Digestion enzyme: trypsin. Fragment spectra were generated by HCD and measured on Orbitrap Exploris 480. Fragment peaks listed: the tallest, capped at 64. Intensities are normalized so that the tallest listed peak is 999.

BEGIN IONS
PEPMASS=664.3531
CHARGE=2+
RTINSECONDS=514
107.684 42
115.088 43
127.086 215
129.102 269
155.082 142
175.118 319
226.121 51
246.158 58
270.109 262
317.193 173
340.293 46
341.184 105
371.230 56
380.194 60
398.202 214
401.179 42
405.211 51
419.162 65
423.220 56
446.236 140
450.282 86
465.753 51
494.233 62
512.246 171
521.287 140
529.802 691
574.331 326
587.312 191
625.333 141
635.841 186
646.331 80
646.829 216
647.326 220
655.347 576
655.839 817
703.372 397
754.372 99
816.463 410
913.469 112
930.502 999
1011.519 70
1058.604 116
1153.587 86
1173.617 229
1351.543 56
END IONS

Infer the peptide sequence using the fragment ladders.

In neutral form, the 2+ precursor at m/z 664.3531 has a mass of 1326.692 Da.

y series | from C-terminus | start H2O + H+ (19.018):
y1 175.118: +156.100 = R
y2 246.158: +71.040 = A
y3 317.193: +71.035 = A
y4 446.236: +129.043 = E
y5 574.331: +128.095 = K
y6 703.372: +129.041 = E
y7 816.463: +113.091 = L/I
y8 930.502: +114.039 = N
y9 1058.604: +128.102 = K
y10 1173.617: +115.013 = D
From the last y ion to the intact peptide (MH+): 154.08 = a gap, perhaps G + P

Take a proton (1.007) as the start and read the b series from the N-terminus:
b2 155.082: +154.075 = a gap, perhaps G + P
b3 270.109: +115.027 = D
b4 398.202: +128.093 = K
b5 512.246: +114.044 = N
b6 625.333: +113.087 = L/I
b7 754.372: +129.039 = E
b9 1011.519: +257.147 = a gap, perhaps E + K, or R + T
b11 1153.587: +142.068 = tentatively A + A
Delta mass, final b ion to full peptide (MH+ minus water): 156.10 = R

From these steps alone: {154.075}DKNLEKEAAR. L is written for L/I.

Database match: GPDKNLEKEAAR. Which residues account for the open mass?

154.075: GP, 154.074 by calculation
The whole peptide comes to 1326.689 Da, against 1326.692 measured.

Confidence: 99%
Labelled peaks: 175.118 y1 +R, 246.158 y2 +A, 317.193 y3 +A, 446.236 y4 +E, 574.331 y5 +K, 703.372 y6 +E, 816.463 y7 +L, 930.502 y8 +N, 465.753 y8^2, 1058.604 y9 +K, 529.802 y9^2, 1173.617 y10 +D, 587.312 y10^2, 635.841 y11^2 +P, 155.082 b2 +GP, 270.109 b3 +D, 398.202 b4 +K, 512.246 b5 +N, 625.333 b6 +L, 754.372 b7 +E, 1011.519 b9 +KE, 1153.587 b11 +AA, 913.469 y8-17, 521.287 y9-17^2, 380.194 b4-18, 494.233 b5-18, 127.086 a2, 655.347 parent-18^2, 655.839 parent-17^2, 341.184 PDK internal, 371.230 LEK internal